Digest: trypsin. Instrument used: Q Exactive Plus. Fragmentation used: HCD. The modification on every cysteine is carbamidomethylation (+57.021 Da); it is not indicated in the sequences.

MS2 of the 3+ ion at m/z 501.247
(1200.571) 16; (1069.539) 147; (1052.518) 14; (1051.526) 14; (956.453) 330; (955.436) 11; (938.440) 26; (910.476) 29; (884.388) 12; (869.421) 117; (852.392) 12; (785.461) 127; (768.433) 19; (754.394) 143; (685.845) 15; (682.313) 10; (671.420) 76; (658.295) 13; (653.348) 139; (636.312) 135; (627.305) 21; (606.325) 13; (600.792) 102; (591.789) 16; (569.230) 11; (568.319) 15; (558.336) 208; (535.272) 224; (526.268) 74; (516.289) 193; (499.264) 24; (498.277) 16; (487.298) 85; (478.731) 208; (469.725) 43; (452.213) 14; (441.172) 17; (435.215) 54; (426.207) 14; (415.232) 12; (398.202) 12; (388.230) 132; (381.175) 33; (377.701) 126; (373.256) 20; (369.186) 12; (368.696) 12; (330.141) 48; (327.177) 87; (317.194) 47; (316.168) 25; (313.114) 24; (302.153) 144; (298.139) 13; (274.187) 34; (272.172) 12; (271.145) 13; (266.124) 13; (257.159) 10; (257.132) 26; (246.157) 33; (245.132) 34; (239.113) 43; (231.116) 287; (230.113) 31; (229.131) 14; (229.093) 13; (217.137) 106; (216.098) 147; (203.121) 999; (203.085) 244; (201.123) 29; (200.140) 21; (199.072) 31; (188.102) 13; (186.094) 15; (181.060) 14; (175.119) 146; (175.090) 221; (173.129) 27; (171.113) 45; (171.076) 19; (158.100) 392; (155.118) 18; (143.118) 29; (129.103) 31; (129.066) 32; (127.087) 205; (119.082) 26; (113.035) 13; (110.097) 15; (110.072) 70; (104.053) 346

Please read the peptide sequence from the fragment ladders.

Precursor: m/z 501.247; charge: 3+; neutral mass: 1500.719 Da.

Take water plus a proton (19.018) as the start and read the y series from the C-terminus:
y1 175.119: +156.101 = R
y2 246.157: +71.038 = A
y3 317.194: +71.037 = A
y4 388.230: +71.036 = A
y5 516.289: +128.059 = Q
y6 653.348: +137.059 = H
y7 754.394: +101.046 = T
y8 869.421: +115.027 = D
y9 956.453: +87.032 = S
y10 1069.539: +113.086 = L/I
y11 1200.571: +131.032 = M
Last y -> MH+ (whole peptide): 301.16 = unidentified residues

The b series is read from the N-terminus and starts from a proton (1.007):
b2 231.116: +230.109 = tentatively E + T, or M + V, order unknown
b3 302.153: +71.037 = A

What the steps support is <230.109>AMLSDTHQAAAR; they leave the rest open. Read L as L or I.

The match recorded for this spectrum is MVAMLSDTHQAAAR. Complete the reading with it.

230.109 = MV (calculated 230.109)
Total: 1500.718 Da calculated, 1500.719 Da from the precursor.

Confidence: 99%
Peaks accounted for: imm(M) at 104.05, imm(H) at 110.07, int VA-CO at 143.12, int VA at 171.11, int LS-CO at 173.13, int AM-CO at 175.09, y1 at 175.12, int LS at 201.12, int AM at 203.09, a2 at 203.12, int ML-CO at 217.14, y2-NH3 at 229.13, b2 at 231.12, int TH at 239.11, int ML at 245.13, y2 at 246.16, int HQ at 266.12, b3 at 302.15, int AML at 316.17, y3 at 317.19, y6^2+ at 327.18, y7-H2O^2+ at 368.70, y7-NH3^2+ at 369.19, y7^2+ at 377.70, y4 at 388.23, y8-H2O^2+ at 426.21, y8^2+ at 435.22, int SDTH at 441.17, y9-H2O^2+ at 469.73, y9^2+ at 478.73, y5-NH3 at 499.26, y5 at 516.29, y10-H2O^2+ at 526.27, y10^2+ at 535.27, y11-H2O^2+ at 591.79, y11^2+ at 600.79, y12-H2O^2+ at 627.31, y12^2+ at 636.31, y6 at 653.35, y13^2+ at 685.85, y7 at 754.39, y8-NH3 at 852.39, y8 at 869.42, y9-H2O at 938.44, y9 at 956.45, y10-H2O at 1051.53, y10-NH3 at 1052.52, y10 at 1069.54, y11 at 1200.57